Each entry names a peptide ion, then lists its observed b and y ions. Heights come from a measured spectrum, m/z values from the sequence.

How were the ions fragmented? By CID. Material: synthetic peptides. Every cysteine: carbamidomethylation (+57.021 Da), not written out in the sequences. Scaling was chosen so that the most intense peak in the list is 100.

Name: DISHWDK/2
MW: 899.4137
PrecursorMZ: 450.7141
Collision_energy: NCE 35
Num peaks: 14
147.113 7 y1
227.108 2 b4 2+
229.118 15 b2
262.140 6 y2
293.143 2 y4 2+
316.150 3 b3
320.148 2 b5 2+
336.659 25 y5 2+
393.201 30 y6 2+
585.278 14 y4
639.289 6 b5
672.310 100 y5
754.315 28 b6
785.394 1 y6

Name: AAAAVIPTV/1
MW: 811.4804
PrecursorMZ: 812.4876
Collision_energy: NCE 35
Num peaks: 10
285.156 7 b4
316.187 5 y3
384.224 31 b5
429.271 10 y4
497.308 100 b6
528.339 1 y5
594.361 2 b7
599.376 1 y6
670.413 1 y7
695.409 4 b8

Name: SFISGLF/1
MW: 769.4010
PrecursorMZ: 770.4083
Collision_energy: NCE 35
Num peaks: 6
348.192 2 b3
423.224 8 y4
435.224 5 b4
492.245 11 b5
536.308 8 y5
605.329 100 b6

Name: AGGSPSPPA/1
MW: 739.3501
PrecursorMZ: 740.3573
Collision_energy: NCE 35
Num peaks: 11
273.119 1 b4
284.160 100 y3
370.172 1 b5
371.193 4 y4
457.204 10 b6
468.245 41 y5
554.257 13 b7
555.277 12 y6
612.299 8 y7
651.310 5 b8
669.320 9 y8

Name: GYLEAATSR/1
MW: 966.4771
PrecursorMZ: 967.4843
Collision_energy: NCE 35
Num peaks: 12
334.176 3 b3
363.199 6 y3
434.236 5 y4
463.219 5 b4
505.273 100 y5
534.256 7 b5
605.293 11 b6
634.315 6 y6
706.341 10 b7
747.400 14 y7
793.373 6 b8
910.463 3 y8

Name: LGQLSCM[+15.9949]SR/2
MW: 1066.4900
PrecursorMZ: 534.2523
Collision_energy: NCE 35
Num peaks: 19
171.113 2 b2
175.119 2 y1
262.151 6 y2
299.171 39 b3
328.628 6 y5 2+
385.170 3 y6 2+
409.186 9 y3
412.255 18 b4
449.199 22 y7 2+
477.710 15 y8 2+
499.287 9 b5
569.217 32 y4
656.249 100 y5
659.318 2 b6
769.333 55 y6
806.354 3 b7
893.386 2 b8
897.392 3 y7
954.413 6 y8

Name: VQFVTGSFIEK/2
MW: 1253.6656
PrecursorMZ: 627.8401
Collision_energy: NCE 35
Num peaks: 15
228.134 30 b2
276.155 3 y2
375.203 25 b3
389.239 2 y3
474.271 13 b4
514.277 2 y9 2+
536.308 3 y4
575.319 7 b5
578.306 7 y10 2+
680.361 27 y6
781.409 46 y7
880.477 32 y8
979.525 2 b9
1027.546 100 y9
1108.567 3 b10